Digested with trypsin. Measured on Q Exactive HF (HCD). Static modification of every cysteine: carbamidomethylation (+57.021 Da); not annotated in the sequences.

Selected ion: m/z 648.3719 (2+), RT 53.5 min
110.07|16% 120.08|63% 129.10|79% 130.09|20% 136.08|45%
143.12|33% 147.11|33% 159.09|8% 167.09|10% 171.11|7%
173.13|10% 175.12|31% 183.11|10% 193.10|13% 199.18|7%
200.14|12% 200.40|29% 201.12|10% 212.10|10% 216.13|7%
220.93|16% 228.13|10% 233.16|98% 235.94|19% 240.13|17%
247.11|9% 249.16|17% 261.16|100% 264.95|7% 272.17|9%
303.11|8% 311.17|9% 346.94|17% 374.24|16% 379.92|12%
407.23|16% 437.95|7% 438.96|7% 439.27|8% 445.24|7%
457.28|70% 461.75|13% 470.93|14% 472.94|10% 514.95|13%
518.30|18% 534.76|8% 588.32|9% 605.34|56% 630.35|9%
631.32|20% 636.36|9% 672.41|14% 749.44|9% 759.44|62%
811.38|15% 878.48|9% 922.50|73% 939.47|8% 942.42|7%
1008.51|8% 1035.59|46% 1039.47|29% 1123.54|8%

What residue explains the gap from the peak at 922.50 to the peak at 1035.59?
Between the peaks lies a gap of 113.09, matching leucine or isoleucine (L/I), for which the residue mass is 113.08.

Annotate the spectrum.
y1 at 147.11, y5 at 457.28, y7 at 672.41, y8 at 759.44, y9 at 922.50, y9²⁺ at 461.75, y10 at 1035.59, y10²⁺ at 518.30, b2 at 261.16, b3 at 374.24, y1-H2O at 129.10, y1-NH3 at 130.09, a2 at 233.16, int(PGG) at 212.10, int(SK) at 216.13, int(PGGV) at 311.17, imm F at 120.08, imm Y at 136.08

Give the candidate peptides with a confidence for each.
FLLYSSKPGGVK [99%]

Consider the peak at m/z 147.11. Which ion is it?
That's y1 at m/z 147.11, in other words the last residue (K), charge 1+.

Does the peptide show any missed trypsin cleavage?
No, none.